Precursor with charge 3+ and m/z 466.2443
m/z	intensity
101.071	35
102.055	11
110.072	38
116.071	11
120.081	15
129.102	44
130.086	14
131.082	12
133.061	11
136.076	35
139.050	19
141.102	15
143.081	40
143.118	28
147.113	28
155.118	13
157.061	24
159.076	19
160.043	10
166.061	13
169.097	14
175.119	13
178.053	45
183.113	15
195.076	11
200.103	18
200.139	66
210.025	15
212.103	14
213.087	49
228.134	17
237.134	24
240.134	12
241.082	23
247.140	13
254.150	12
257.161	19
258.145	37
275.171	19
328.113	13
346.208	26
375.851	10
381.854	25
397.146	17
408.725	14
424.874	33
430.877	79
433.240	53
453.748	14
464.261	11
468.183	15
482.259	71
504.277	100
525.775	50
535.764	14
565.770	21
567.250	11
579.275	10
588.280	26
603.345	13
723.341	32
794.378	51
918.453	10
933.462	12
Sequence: NIVHGSDAVASAQK (prob. 0.99)
Mods: none
Molecular formula: C58H97N19O21
Calculated monoisotopic mass: 1395.7106 Da
Precursor error: +0.3 ppm
Share of listed intensity explained: 40%
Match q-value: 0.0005
Neutral mass: 1395.711 Da
Residues whose order the peaks leave open: N1-I2, G5-D7
Identified fragments: immonium Q at 101.071; immonium H at 110.072; y1-H2O at 129.102; y1-NH3 at 130.086; y1 at 147.113; a2 at 200.139; b2 at 228.134; y2-H2O at 257.161; y2-NH3 at 258.145; y2 at 275.171; y3 at 346.208; internal HGSD at 397.146; y4 at 433.240; b4 at 464.261; y5 at 504.277; y11^2+ at 535.764; y6 at 603.345; b7 at 723.341; b8 at 794.378; y10 at 933.462

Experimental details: The sample was sourced from Macrostomum lignano. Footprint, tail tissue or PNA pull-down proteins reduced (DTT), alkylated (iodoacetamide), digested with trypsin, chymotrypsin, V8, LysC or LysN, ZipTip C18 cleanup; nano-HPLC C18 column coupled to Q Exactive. Protein digestion was performed with trypsin. How were the spectra acquired? On Q Exactive, using HCD.